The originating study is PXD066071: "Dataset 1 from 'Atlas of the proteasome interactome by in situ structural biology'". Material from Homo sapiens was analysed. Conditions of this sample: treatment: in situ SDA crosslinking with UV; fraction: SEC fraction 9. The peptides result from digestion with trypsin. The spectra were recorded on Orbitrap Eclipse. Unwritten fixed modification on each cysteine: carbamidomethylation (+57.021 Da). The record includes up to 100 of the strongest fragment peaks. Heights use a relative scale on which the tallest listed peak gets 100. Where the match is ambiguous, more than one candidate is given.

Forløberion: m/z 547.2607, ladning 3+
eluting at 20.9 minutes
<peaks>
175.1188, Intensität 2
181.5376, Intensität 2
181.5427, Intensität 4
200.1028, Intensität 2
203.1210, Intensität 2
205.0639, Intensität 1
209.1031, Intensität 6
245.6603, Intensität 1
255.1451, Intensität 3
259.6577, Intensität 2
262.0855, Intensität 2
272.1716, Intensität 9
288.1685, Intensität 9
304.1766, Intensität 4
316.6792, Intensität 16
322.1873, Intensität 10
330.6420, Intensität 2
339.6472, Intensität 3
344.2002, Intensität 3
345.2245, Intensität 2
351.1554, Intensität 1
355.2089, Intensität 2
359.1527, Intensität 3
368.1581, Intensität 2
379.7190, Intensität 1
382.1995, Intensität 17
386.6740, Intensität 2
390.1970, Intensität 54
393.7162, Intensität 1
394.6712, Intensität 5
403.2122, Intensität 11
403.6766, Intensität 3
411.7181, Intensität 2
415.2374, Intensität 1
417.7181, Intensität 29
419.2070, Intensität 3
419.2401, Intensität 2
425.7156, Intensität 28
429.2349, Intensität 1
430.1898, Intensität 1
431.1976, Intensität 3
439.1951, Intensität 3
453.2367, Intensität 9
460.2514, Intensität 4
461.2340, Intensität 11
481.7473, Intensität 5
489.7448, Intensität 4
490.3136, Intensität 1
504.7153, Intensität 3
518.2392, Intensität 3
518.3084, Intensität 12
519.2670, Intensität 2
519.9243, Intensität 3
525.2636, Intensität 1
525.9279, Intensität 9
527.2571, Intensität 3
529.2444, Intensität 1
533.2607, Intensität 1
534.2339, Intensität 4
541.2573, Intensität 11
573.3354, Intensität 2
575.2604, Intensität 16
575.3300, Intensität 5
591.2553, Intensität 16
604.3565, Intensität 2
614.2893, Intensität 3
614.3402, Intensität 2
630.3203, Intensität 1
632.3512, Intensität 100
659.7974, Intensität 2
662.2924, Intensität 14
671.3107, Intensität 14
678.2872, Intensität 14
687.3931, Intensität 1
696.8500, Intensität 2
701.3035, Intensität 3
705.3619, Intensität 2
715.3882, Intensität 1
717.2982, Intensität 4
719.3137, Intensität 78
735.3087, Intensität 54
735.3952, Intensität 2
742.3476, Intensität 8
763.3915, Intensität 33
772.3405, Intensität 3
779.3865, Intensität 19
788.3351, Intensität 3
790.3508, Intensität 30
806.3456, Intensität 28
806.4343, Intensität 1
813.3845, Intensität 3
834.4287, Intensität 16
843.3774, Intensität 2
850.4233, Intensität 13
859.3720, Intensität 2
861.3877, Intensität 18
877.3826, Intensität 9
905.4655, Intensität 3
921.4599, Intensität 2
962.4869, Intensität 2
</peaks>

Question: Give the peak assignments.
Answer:
m/z 175.1188: y1 +R
m/z 272.1716: y2 +P
m/z 419.2070: y3 +M[+15.9949]
m/z 534.2339: y4 +D
m/z 591.2553: y5 +G
m/z 678.2872: y6 +S
m/z 339.6472: y6^2
m/z 735.3087: y7 +G
m/z 368.1581: y7^2
m/z 806.3456: y8 +A
m/z 403.6766: y8^2
m/z 877.3826: y9 +A
m/z 439.1951: y9^2
m/z 504.7153: y10^2 +M
m/z 659.7974: y14^2
m/z 209.1031: b2 +HA
m/z 322.1873: b3 +L
m/z 419.2401: b4 +P
m/z 518.3084: b5 +V
m/z 259.6577: b5^2
m/z 575.3300: b6 +G
m/z 288.1685: b6^2
m/z 632.3512: b7 +G
m/z 316.6792: b7^2
m/z 763.3915: b8 +M
m/z 382.1995: b8^2
m/z 834.4287: b9 +A
m/z 417.7181: b9^2
m/z 905.4655: b10 +A
m/z 453.2367: b10^2
m/z 962.4869: b11 +G
m/z 481.7473: b11^2
m/z 525.2636: b12^2 +S
m/z 255.1451: y2-17
m/z 355.2089: y3-64
m/z 527.2571: y5-64
m/z 614.2893: y6-64
m/z 330.6420: y6-18^2
m/z 671.3107: y7-64
m/z 717.2982: y7-18
m/z 359.1527: y7-18^2
m/z 742.3476: y8-64
m/z 788.3351: y8-18
m/z 394.6712: y8-18^2
m/z 813.3845: y9-64
m/z 859.3720: y9-18
m/z 430.1898: y9-18^2
m/z 304.1766: b3-18
m/z 614.3402: b7-18
m/z 490.3136: a5
m/z 604.3565: a7
m/z 735.3952: a8
m/z 806.4343: a9
m/z 525.9279: precursor-64^3
m/z 541.2573: precursor-18^3
m/z 200.1028: int AAG

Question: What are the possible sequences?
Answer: HALPVGGMAAGSGDM[+15.9949]PR
Confidence: 0.99

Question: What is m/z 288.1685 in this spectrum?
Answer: m/z 288.1685 = b6^2; the first 6 residues (HALPVG), charge 2+.

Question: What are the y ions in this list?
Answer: y1, y2, y3, y4, y5, y6, y7, y8, y9, y10 and y14.

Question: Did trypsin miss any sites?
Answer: No missed cleavages.